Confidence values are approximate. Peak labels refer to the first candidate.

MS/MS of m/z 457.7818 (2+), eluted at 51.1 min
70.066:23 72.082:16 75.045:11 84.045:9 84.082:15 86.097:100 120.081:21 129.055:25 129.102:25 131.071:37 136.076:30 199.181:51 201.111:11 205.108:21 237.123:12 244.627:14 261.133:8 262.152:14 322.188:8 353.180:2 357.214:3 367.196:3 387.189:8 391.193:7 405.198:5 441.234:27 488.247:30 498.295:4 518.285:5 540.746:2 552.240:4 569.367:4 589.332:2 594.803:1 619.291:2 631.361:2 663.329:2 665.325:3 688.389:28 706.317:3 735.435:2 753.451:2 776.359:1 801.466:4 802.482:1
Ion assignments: y3 +EEK = 405.20; y4 +I = 518.29; y5 +L = 631.36; y6 +G = 688.39; y7 +I = 801.47; y1-H2O = 129.10; y3-H2O = 387.19; a2 = 199.18; Imm-E-H2O = 84.05; Imm-K-NH3 = 84.08; Imm-L/I = 86.10
Proposed peptide: LIGLIEEK
Confidence: very high, 99%
Calculated monoisotopic mass: 913.5484 Da
Precursor error: +0.7 ppm
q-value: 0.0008
Protein: P-type sodium-transporting ATPase4 (ATP4, A0A143ZZK9)
Organism: Plasmodium falciparum
Measured neutral mass: 913.549 Da
Residues the ladder does not order: E6-K8
Probable second peptide in the scan: VKLDIPSMPESR, charge 3, m/z 457.91; its peaks: y2 = 262.15; y3 = 391.19; y4 = 488.25; b5 = 569.37; y5 = 619.29; y6 = 706.32; b7 = 753.45

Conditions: Species: Plasmodium falciparum 3D7. Experimental condition: strain: 3D7. Digested with trypsin. Mass spectrometer Q Exactive HF-X, fragmentation HCD.